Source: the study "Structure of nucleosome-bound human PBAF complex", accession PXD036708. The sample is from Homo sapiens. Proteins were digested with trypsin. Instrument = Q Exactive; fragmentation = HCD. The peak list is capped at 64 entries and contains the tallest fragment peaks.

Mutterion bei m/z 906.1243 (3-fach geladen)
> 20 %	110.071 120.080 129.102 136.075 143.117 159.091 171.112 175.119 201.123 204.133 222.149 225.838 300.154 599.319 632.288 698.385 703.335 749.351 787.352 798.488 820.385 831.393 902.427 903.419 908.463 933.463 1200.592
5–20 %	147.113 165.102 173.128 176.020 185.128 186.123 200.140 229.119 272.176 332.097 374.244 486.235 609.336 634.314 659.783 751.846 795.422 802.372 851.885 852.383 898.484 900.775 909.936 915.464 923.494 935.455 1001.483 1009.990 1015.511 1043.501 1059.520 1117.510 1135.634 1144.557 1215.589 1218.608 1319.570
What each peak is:
* 129.102 = y1-H2O+
* 136.075 = Y immonium
* 143.117 = a2+
* 147.113 = y1+
* 159.091 = W immonium
* 171.112 = b2+
* 173.128 = internal SL-CO
* 185.128 = internal LA
* 186.123 = y2-H2O+
* 201.123 = internal SL
* 204.133 = y2+
* 300.154 = b3+
* 374.244 = y4+
* 486.235 = b4+
* 599.319 = b5+
* 634.314 = y6+
* 698.385 = b6+
* 749.351 = y7+
* 802.372 = y8-H2O+
* 820.385 = y8+
* 909.936 = y17++
* 915.464 = y9-H2O+
* 933.463 = y9+
* 1001.483 = y19-NH3++
* 1009.990 = y19++
* 1059.520 = y20++
* 1200.592 = y12+
Top hit: GLEWLVSLYNNNLN[Ammonia-loss]GILADEMGLGK (0.65); or other (0.35)